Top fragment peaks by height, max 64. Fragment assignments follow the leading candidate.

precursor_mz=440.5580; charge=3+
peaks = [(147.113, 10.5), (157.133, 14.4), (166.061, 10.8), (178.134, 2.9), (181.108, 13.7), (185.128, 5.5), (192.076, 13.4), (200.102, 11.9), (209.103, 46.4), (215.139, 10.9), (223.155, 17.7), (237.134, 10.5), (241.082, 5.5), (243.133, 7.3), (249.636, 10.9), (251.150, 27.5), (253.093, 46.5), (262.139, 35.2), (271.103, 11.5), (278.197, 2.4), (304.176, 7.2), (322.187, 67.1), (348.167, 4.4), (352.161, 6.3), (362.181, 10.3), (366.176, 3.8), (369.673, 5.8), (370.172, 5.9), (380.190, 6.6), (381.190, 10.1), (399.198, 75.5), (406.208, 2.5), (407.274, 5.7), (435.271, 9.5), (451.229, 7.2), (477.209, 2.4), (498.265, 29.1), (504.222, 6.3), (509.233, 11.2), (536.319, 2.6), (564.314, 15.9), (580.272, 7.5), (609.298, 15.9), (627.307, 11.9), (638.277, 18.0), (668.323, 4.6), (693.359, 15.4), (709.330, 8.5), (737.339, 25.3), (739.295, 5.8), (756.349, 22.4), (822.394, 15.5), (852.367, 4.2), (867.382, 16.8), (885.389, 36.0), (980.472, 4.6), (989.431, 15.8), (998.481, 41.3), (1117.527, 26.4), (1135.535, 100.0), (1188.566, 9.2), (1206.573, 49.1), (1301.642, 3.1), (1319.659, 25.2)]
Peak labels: y_1 +K 147.113, y_2 +D 262.139, y_3 +H 399.198, y_3++ 200.102, y_4 +V 498.265, y_4++ 249.636, y_5 +E 627.307, y_6 +E 756.349, y_7 +E 885.389, y_8 +L 998.481, y_9 +H 1135.535, y_10 +A 1206.573, b_2 +LA 185.128, b_3 +H 322.187, b_4 +L 435.271, b_5 +E 564.314, b_6 +E 693.359, b_7 +E 822.394, y_3-H2O 381.190, y_5-H2O 609.298, y_6-H2O++ 369.673, y_7-H2O 867.382, y_8-H2O 980.472, y_9-H2O 1117.527, y_10-H2O 1188.566, b_3-H2O 304.176, a_2 157.133, a_4 407.274, a_5 536.319, prec 1319.659, AH-CO internal 181.108, AH internal 209.103, LE-CO internal 215.139, HL-CO internal 223.155, VH internal 237.134, LE internal 243.133, HL internal 251.150, HD internal 253.093, EVH-H2O internal 348.167, VHD internal 352.161, HLE-H2O internal 362.181, EVH internal 366.176, HLE internal 380.190, AHLE internal 451.229, HLEE internal 509.233
Shortlist:
1. LAHLEEEVHDK (prob. 99%)
Modified residues: none; Molecular formula: C57H90N16O20; Cleavages seen: 10 of 10; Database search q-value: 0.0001; Residues whose order the peaks leave open: none

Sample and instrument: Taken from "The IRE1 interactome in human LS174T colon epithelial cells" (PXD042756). Origin (species): Homo sapiens. Sample conditions: strain: LS174T; material: colon epithelial cell line. Proteolytic enzyme: trypsin. The data come from Q Exactive. The software merged each recognised isotope cluster into one peak at charge 1.